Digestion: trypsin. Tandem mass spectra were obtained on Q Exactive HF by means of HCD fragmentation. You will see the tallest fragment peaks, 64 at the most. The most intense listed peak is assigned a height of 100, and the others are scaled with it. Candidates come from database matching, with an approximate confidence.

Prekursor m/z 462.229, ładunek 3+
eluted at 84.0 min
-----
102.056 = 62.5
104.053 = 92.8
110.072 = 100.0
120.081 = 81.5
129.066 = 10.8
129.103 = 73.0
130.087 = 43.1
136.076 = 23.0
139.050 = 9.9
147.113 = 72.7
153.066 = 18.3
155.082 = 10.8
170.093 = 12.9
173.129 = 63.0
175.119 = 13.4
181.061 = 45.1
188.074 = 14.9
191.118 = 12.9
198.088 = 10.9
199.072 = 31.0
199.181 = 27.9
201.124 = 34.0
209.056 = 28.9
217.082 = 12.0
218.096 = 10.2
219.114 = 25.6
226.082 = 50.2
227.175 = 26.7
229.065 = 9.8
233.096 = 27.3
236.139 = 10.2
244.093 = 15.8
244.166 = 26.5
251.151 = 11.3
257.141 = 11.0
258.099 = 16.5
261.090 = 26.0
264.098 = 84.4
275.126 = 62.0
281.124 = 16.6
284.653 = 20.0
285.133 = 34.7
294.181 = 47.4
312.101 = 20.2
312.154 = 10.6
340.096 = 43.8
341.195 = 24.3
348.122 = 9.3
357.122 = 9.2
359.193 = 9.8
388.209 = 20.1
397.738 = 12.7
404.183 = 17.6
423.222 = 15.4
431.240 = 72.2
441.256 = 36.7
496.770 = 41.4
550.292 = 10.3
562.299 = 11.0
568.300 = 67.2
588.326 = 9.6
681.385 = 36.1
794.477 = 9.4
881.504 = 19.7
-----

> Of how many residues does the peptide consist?
11 residues long.

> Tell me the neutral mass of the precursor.
Evaluating 3 × (m/z − 1.00728) gives 1383.665 Da.

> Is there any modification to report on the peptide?
None.

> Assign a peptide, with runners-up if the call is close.
ENMESLIHHFK
Chance of being right: 99%

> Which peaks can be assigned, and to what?
m/z 147.11: y(1)
m/z 294.18: y(2)
m/z 431.24: y(3)
m/z 568.30: y(4)
m/z 284.65: y(4)(2+)
m/z 681.39: y(5)
m/z 341.20: y(5)(2+)
m/z 397.74: y(6)(2+)
m/z 881.50: y(7)
m/z 441.26: y(7)(2+)
m/z 244.09: b(2)
m/z 129.10: y(1)-H2O
m/z 130.09: y(1)-NH3
m/z 550.29: y(4)-H2O
m/z 496.77: y(8)-H2O(2+)
m/z 226.08: b(2)-H2O
m/z 357.12: b(3)-H2O
m/z 102.06: a(1)
m/z 173.13: internal SL-CO
m/z 199.07: internal ES-H2O
m/z 199.18: internal LI-CO
m/z 201.12: internal SL
m/z 217.08: internal ES
m/z 227.18: internal LI
m/z 233.10: internal ME-CO
m/z 251.15: internal IH
m/z 257.14: internal HF-CO
m/z 261.09: internal ME
m/z 275.13: internal HH
m/z 285.13: internal HF
m/z 348.12: internal MES
m/z 388.21: internal IHH
m/z 104.05: immonium M
m/z 110.07: immonium H
m/z 120.08: immonium F